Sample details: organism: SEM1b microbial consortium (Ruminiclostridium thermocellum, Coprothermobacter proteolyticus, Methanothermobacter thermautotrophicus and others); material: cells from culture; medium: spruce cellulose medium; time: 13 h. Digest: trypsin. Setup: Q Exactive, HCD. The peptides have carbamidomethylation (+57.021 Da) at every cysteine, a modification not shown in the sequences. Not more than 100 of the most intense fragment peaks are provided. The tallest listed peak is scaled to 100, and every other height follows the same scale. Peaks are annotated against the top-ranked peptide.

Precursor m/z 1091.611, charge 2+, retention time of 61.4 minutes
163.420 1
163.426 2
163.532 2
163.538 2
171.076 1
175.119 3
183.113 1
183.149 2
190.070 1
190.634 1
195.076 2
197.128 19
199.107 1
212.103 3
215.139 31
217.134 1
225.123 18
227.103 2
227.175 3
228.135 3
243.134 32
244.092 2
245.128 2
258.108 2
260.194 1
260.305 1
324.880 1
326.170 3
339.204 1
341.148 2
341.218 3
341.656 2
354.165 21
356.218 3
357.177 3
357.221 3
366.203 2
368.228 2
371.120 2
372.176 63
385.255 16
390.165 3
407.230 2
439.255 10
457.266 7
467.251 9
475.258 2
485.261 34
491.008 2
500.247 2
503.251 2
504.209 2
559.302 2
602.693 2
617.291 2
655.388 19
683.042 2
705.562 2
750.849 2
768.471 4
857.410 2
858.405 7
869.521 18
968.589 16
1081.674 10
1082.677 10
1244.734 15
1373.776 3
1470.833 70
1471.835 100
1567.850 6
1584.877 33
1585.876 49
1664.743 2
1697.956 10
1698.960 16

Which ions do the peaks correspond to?
* 175.119 = y1
* 197.128 = int. VP
* 199.107 = int. PE-CO
* 212.103 = int. NP
* 215.139 = a2
* 225.123 = b2-H2O
* 227.103 = int. PE
* 227.175 = int. II
* 228.135 = int. IN
* 243.134 = b2
* 341.148 = int. NPE
* 341.218 = int. IIN
* 354.165 = b3-H2O
* 356.218 = int. IEI
* 368.228 = y3-NH3
* 372.176 = b3
* 385.255 = y3
* 390.165 = int. PEY
* 457.266 = a4
* 467.251 = b4-H2O
* 485.261 = b4
* 503.251 = int. PEYI
* 504.209 = int. NPEY
* 655.388 = y6
* 768.471 = y7
* 869.521 = y8
* 968.589 = y9
* 1081.674 = y10
* 1082.677 = y10 isotope
* 1244.734 = y11
* 1373.776 = y12
* 1470.833 = y13
* 1471.835 = y13 isotope
* 1697.956 = y15
* 1698.960 = y15 isotope

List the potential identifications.
EIEIINPEYIVTLGNVPLR, probability 99%

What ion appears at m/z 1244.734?
m/z 1244.734 corresponds to y11, i.e. the last 11 residues (YIVTLGNVPLR), charge 1+.

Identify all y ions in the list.
y1, y3, y6, y7, y8, y9, y10, y11, y12, y13 and y15.

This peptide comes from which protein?
Type-4 uracil-DNA glycosylase (Cthe_3109, A3DK25, Acetivibrio thermocellus), residues 114 to 132.